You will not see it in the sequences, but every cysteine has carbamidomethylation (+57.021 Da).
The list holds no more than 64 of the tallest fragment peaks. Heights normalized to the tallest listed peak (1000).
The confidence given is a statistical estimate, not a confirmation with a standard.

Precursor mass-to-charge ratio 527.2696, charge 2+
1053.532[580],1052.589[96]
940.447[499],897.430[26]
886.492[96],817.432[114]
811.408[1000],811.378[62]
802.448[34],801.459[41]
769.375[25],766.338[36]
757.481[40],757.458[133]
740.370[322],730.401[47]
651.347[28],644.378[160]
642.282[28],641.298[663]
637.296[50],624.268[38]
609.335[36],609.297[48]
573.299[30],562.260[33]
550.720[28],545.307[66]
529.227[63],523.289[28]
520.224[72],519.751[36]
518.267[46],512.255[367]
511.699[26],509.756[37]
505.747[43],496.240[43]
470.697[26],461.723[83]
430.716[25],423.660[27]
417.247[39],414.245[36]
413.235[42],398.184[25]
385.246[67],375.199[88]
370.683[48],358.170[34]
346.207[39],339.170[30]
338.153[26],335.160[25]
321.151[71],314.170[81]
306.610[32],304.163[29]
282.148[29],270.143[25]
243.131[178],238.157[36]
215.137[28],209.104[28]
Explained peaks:
304.163 → y2 +ER
375.199 → y3 +A
512.255 → y4 +H
641.298 → y5 +E
321.151 → y5^2
740.370 → y6 +V
370.683 → y6^2
811.408 → y7 +A
940.447 → y8 +E
243.131 → b2 +LE
314.170 → b3 +A
413.235 → b4 +V
358.170 → y3-NH3
624.268 → y5-NH3
461.723 → y8-H2O^2
215.137 → a2
385.246 → a4
518.267 → precursor-H2O^2
1053.532 → precursor
209.104 → int. HA
ID: LEAVEHAER, probability 99%
Precursor error: -0.4 ppm
Intensity explained: 68%
Backbone bonds with an ion: 7 of 8
Source protein: DUF883 domain-containing protein (CCNA_03674, A0A0H3CC69)
Residues: 19-27
Precursor neutral mass: 1052.525 Da
Termini: one end was not made by the enzyme

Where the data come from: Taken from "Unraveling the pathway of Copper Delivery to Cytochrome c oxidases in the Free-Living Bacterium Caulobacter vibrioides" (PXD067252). The analysed material came from Caulobacter vibrioides NA1000. Experimental condition: strain: NA1000; material: whole cells. enzyme=trypsin. MS used: timsTOF Pro.